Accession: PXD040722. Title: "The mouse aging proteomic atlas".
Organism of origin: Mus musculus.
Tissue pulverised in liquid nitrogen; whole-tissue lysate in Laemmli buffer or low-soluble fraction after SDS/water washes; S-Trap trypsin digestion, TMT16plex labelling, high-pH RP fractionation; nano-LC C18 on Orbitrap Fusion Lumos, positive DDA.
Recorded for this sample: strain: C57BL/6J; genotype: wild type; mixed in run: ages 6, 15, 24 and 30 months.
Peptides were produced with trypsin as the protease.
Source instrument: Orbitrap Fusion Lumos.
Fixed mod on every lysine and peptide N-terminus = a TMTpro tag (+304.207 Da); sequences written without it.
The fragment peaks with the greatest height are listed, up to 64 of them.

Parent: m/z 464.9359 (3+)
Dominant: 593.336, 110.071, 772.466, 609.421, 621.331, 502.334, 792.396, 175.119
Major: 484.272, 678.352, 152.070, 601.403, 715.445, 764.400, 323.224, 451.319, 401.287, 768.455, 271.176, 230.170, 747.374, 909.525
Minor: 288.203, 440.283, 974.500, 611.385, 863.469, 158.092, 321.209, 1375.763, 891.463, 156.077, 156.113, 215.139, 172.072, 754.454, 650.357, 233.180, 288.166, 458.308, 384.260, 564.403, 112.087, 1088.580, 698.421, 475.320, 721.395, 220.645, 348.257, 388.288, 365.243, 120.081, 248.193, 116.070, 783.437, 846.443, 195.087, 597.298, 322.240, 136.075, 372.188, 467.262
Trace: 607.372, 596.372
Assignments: no ion series assigned
Candidate: no confident match